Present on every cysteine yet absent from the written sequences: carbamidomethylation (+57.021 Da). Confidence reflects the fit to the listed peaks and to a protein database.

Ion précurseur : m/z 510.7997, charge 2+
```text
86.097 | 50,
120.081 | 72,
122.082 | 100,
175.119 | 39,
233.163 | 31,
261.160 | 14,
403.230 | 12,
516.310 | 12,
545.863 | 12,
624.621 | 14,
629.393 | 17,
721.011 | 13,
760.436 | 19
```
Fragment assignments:
y1 +R 175.119
y3 +ID 403.230
y4 +L 516.310
y5 +L 629.393
y6 +M 760.436
b2 +FL 261.160
a2 233.163
imm. L/I 86.097
imm. F 120.081
Best match: FLMLLIDR
P(correct): 0.99
Alternative assignments: none found
PTMs: none | Formula: C48H81N11O11S | Calculated monoisotopic mass: 1019.5838 Da | Matched intensity: 66% | Bonds covered: 5 of 7 | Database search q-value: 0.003 | Observed mass: 1019.585 Da

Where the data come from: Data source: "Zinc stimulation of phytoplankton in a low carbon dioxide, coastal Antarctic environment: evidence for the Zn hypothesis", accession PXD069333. Experimental condition: organism: marine phytoplankton community (marine metagenome); material: seawater particulate biomass on GFF filter; setting: coastal Antarctic surface ocean, shipboard incubation; treatment: iron. Proteolysis was carried out with trypsin. Mass spectrometer used: Orbitrap Fusion.